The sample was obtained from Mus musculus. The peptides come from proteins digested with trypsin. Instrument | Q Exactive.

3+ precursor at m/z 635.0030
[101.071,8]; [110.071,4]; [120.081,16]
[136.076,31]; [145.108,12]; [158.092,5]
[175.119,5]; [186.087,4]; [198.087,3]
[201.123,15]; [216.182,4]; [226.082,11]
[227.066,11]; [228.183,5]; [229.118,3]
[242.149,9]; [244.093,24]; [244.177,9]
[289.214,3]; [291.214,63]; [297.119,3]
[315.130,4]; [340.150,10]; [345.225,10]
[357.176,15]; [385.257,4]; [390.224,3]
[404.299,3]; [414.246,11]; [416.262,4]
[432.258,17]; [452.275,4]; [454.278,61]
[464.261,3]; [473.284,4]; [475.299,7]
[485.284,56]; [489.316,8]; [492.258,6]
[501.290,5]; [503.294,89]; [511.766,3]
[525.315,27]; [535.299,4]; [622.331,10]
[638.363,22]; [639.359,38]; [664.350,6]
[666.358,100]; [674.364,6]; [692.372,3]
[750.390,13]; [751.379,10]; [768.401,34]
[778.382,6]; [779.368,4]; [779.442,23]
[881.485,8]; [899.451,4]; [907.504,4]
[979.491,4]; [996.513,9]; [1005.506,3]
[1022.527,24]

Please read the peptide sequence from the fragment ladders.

Neutral mass 1901.987 Da (precursor m/z 635.0030, 3+).

For the y series, read from the C-terminus and start from water plus a proton (19.018):
y1 291.214: +272.196 = K(+144.10)
y2 454.278: +163.064 = Y
y3 525.315: +71.037 = A
y4 639.359: +114.044 = N
y5 768.401: +129.042 = E
y6 881.485: +113.084 = L/I
y7 996.513: +115.028 = D
From the last y ion up to MH+: 906.48 = a gap, left open

Reading the b ions from the N-terminus, with a proton (1.007) as the start:
b1 244.177: +243.170 = V with the terminal +144.10
b2 345.225: +101.048 = T
b3 432.258: +87.033 = S
b4 503.294: +71.036 = A
b5 666.358: +163.064 = Y
b6 779.442: +113.084 = L/I
b7 907.504: +128.062 = Q
b8 1022.527: +115.023 = D

The peptide matched here is (+144.10)-VTSAYLQDIENAYK(+144.10); its mass is calculated as 1901.998 Da. Note that the steps do not separate L from I.

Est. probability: 0.99
Ions assigned: 666.358 is b5+; 503.294 is b4+; 291.214 is y1+; 454.278 is y2+; 485.284 is b4-H2O+; 639.359 is y4+; 768.401 is y5+; 136.076 is Imm-Y; 525.315 is y3+; 1022.527 is b8+; 244.093 is int. QD; 779.442 is b6+; 638.363 is a5+; 432.258 is b3+; 201.123 is int. DI-CO; 357.176 is int. LQD; 750.390 is y5-H2O+; 145.108 is tag ion; 414.246 is b3-H2O+; 622.331 is y4-NH3+; 751.379 is y5-NH3+; 345.225 is b2+; 996.513 is y7+; 244.177 is b1+; 242.149 is int. LQ; 881.485 is y6+; 101.071 is Imm-Q; 475.299 is a4+; 158.092 is int. NA-CO; 907.504 is b7+; 315.130 is int. ENA; 216.182 is a1+; 979.491 is y7-NH3+; 186.087 is int. NA; 1005.506 is b8-NH3+; 297.119 is int. ENA-H2O; 229.118 is int. DI